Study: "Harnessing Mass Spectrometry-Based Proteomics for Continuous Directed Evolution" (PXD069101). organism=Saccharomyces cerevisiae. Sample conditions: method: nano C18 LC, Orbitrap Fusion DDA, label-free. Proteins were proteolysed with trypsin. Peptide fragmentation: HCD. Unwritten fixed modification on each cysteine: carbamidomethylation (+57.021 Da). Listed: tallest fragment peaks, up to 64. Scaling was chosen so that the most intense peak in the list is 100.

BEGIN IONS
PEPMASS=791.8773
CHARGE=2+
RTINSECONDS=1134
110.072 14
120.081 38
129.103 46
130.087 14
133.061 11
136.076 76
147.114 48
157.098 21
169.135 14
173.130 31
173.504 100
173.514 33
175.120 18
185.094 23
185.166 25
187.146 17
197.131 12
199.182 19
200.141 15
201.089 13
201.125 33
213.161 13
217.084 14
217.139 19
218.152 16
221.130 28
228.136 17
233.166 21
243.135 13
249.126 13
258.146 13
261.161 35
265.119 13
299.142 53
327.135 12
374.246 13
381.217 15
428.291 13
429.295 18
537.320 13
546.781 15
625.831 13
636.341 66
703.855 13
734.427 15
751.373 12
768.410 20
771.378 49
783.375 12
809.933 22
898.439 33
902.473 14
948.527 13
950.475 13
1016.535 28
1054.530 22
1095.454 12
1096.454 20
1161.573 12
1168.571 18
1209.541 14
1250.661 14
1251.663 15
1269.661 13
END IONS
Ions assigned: y1 147.114, y2 218.152, y3 381.217, y6 636.341, y7 751.373, y8 898.439, y10 1054.530, y11 1168.571, b2 185.094, y1-H2O 129.103, y1-NH3 130.087, y2-H2O 200.141, y2-NH3 201.125, a2 157.098, a3 258.146, immonium F 120.081, immonium Y 136.076
Possible sequences:
1) SPTENGVFDPASYAK: 99%
Modifications: none
Calculated monoisotopic mass: 1581.7311 Da
Precursor mass error: +5.6 ppm
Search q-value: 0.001
Source protein: Large ribosomal subunit protein eL22A (RPL22A, P05749)
Position in protein: 21-35
Precursor neutral mass: 1581.740 Da